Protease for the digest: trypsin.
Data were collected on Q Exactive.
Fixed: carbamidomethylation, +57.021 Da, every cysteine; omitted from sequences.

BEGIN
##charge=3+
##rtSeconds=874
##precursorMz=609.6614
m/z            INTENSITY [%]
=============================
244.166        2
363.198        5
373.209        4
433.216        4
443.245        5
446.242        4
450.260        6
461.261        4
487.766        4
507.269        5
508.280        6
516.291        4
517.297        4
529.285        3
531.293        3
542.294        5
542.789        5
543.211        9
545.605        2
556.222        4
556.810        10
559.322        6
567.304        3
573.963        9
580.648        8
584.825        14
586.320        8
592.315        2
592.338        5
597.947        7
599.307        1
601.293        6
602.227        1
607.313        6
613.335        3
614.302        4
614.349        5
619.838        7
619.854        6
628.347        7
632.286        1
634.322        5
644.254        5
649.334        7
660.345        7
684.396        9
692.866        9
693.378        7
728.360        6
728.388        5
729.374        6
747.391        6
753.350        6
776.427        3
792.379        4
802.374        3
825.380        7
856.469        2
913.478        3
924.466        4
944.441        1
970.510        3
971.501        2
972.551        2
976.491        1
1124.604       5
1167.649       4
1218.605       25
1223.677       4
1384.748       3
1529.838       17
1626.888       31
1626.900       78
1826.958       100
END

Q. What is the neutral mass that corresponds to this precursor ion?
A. 1825.962 Da. Working: subtract the proton mass 1.00728 from the m/z, then multiply by 3.

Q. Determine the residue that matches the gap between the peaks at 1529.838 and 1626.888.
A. The difference is 97.050, which corresponds to proline (P), residue mass 97.053.

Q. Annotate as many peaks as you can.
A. 244.166 -> y2, 373.209 -> y3, 614.349 -> y6, 729.374 -> y7, 971.501 -> y10, 1167.649 -> y12, 619.838 -> y13(2+), 1529.838 -> y15, 1626.888 -> y16, 660.345 -> b6, 856.469 -> b8, 913.478 -> b9, 970.510 -> b10, 607.313 -> b12(2+), 1826.958 -> precursor

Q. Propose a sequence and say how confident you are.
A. AEPYKAPVGGKDVAAEPK (prob. 0.99)